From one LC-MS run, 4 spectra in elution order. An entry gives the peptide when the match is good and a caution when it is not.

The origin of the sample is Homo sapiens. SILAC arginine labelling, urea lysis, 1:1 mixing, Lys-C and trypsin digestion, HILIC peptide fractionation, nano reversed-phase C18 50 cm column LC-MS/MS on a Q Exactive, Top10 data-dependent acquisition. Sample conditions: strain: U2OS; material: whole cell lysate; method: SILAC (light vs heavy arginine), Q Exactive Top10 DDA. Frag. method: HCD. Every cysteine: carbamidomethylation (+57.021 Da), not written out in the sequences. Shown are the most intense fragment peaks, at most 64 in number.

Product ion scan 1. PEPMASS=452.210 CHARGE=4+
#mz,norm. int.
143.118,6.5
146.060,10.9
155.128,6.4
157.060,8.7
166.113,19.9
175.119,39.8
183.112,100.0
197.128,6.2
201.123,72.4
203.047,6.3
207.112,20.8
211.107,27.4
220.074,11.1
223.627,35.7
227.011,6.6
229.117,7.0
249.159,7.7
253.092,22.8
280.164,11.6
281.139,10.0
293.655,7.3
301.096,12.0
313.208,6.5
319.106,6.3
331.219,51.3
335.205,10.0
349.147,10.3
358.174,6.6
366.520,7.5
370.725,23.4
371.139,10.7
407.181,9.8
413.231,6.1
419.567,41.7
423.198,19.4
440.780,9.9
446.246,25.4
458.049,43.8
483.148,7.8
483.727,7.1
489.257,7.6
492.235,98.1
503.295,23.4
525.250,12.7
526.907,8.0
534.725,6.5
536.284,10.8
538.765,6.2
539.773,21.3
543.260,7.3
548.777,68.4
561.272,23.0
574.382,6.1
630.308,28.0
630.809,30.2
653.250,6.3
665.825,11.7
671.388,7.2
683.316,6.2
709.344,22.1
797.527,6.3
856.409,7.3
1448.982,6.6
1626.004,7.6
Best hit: EVCSAYLGLHDN[Deamidated]DRR
Est. probability: 0.99
Explained intensity: 58%
Backbone bonds with an ion: 11 of 14
Assigned peaks:
175.119 y1
331.219 y2
166.113 y2^2
446.246 y3
223.627 y3^2
561.272 y4
281.139 y4^2
407.181 y6^2
492.235 y8^2
548.777 y9^2
630.308 y10^2
665.825 y11^2
709.344 y12^2
229.117 b2
313.208 y2-18
543.260 y4-18
483.727 y8-17^2
539.773 y9-18^2
211.107 b2-18
371.139 b3-18
201.123 a2
253.092 internal-HD
301.096 internal-CSA-18
319.106 internal-CSA
423.198 internal-GLHD
483.148 internal-HDN[Deamidated]D
630.809 y10^2 iso1

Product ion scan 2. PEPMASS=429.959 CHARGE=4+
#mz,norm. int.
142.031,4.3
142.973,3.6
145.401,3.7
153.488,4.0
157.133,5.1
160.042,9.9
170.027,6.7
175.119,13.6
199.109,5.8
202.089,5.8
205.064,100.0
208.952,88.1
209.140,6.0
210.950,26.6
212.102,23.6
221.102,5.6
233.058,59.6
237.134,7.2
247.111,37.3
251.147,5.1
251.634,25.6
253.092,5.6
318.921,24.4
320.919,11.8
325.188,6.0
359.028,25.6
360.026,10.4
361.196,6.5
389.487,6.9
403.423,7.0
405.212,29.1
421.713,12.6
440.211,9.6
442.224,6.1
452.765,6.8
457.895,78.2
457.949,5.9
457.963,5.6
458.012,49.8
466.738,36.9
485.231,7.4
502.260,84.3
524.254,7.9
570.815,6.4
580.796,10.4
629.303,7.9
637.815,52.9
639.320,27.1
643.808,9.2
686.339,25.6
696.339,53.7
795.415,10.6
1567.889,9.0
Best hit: ACLPN[Deamidated]LDHVGHPTER
Est. probability: 0.55
Lower-ranked matches: ACLPNLDHVGHPTER selected as M+1 (prob. 0.40)
Assigned peaks, taking the likeliest candidate:
175.119 y1
405.212 y3
502.260 y4
251.634 y4^2
639.320 y5
696.339 y6
795.415 y7
466.738 y8^2
524.254 y9^2
580.796 y10^2
485.231 y4-17
629.303 y11-18^2

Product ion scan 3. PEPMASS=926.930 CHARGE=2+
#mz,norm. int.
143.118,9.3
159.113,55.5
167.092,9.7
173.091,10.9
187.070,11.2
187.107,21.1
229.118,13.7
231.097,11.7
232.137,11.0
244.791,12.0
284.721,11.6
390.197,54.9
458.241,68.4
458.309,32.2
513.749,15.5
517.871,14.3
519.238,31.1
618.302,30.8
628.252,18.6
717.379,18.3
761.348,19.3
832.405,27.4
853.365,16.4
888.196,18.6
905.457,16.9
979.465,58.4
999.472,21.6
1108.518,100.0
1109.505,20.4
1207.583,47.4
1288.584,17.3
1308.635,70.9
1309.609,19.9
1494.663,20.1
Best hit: SVGDGETVEFDVVEGEKG
Est. probability: 0.99
Explained intensity: 61%
Backbone bonds with an ion: 10 of 17
Assigned peaks:
390.197 y4
519.238 y5
618.302 y6
717.379 y7
832.405 y8
979.465 y9
1108.518 y10
1207.583 y11
1308.635 y12
187.107 b2
628.252 b7-18
159.113 a2
187.070 internal-GE
229.118 internal-VE
231.097 internal-ET

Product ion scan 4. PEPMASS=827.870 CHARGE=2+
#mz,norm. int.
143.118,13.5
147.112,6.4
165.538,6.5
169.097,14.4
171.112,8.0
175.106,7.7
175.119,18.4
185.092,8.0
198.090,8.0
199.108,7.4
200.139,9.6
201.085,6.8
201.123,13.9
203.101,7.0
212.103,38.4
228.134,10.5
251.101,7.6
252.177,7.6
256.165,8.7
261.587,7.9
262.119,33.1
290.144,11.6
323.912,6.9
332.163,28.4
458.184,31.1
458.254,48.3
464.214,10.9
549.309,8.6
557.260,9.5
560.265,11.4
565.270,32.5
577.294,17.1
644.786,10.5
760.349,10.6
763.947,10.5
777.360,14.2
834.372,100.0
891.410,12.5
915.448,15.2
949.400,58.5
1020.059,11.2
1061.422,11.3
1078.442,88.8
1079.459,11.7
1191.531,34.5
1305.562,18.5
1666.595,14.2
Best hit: TTFNIQ[Deamidated]DGPDFQDR
Est. probability: 0.99
Explained intensity: 61%
Backbone bonds with an ion: 10 of 13
Assigned peaks:
175.119 y1
290.144 y2
565.270 y4
777.360 y6
834.372 y7
949.400 y8
1078.442 y9
1191.531 y10
1305.562 y11
203.101 b2
464.214 b4
577.294 b5
1061.422 y9-17
644.786 y11-17^2
185.092 b2-18
332.163 b3-18
560.265 b5-17
175.106 a2
200.139 internal-NI-28
228.134 internal-NI
262.119 internal-FN